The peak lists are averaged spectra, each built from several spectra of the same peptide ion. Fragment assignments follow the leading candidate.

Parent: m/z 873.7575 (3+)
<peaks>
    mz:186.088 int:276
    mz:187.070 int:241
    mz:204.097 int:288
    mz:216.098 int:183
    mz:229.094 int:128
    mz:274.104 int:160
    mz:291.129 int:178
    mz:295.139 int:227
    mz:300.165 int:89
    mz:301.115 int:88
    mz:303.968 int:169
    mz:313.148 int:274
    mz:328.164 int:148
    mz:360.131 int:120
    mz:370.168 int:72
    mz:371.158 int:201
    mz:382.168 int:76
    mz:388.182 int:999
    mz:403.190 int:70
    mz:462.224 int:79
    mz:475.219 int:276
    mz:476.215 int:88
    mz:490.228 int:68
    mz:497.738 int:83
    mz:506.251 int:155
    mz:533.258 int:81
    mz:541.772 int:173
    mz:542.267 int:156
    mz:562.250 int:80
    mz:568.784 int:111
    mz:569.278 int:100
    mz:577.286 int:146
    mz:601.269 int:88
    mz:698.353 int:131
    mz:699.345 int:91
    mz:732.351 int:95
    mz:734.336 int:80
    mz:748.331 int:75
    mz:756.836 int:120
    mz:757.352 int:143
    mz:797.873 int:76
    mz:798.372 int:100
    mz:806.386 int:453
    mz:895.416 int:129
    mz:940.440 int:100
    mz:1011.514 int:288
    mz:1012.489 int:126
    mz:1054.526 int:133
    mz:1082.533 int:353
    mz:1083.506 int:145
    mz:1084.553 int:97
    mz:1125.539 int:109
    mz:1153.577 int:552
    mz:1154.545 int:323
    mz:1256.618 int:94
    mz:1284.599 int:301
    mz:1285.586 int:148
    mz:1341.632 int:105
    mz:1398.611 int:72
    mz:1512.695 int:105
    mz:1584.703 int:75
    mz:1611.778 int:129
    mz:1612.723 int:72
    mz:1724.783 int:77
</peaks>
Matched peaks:
m/z 204.097: y2 +QG
m/z 291.129: y3 +S
m/z 388.182: y4 +P
m/z 475.219: y5 +S
m/z 562.250: y6 +S
m/z 732.351: y8 +GI
m/z 895.416: y9 +Y
m/z 542.267: b6
m/z 698.353: b7 +R
m/z 940.440: b9 +NQ
m/z 1011.514: b10 +A
m/z 506.251: b10++
m/z 1082.533: b11 +A
m/z 541.772: b11++
m/z 1153.577: b12 +A
m/z 577.286: b12++
m/z 1284.599: b13 +M
m/z 1341.632: b14 +G
m/z 1398.611: b15 +G
m/z 1512.695: b16 +N
m/z 756.836: b16++
m/z 1611.778: b17 +V
m/z 806.386: b17++
m/z 186.088: y2-H2O
m/z 187.070: y2-NH3
m/z 274.104: y3-NH3
m/z 370.168: y4-H2O
m/z 371.158: y4-NH3
m/z 462.224: b9-NH3++
m/z 497.738: b10-NH3++
m/z 533.258: b11-NH3++
m/z 568.784: b12-NH3++
m/z 748.331: b16-NH3++
m/z 797.873: b17-NH3++
m/z 1054.526: a11
m/z 1256.618: a13
m/z 216.098: internal SQ
m/z 229.094: internal GGN
m/z 295.139: internal PSQ-H2O
m/z 301.115: internal AND
m/z 313.148: internal PSQ
m/z 328.164: internal GGNV
m/z 360.131: internal MGGN
m/z 476.215: y5 13C
m/z 569.278: b12-NH3++ 13C
m/z 699.345: b7 13C
m/z 798.372: b17-NH3++ 13C
m/z 1285.586: b13 13C
Assignment: GAANDLRNQAAAMGGNVIYGISSPSQG
How sure: almost certain
Modifications: none
Formula: C108H175N35O39S
Theoretical neutral mass: 2618.2507 Da
Share of listed intensity explained: 83%
Bond coverage: 18 of 26
Source protein: Uncharacterized protein YjeI (yjeI, P0AF70)
Protein positions: 70-96
Taxon: Escherichia coli

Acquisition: Organism(s): Escherichia coli. Fragmentation by HCD.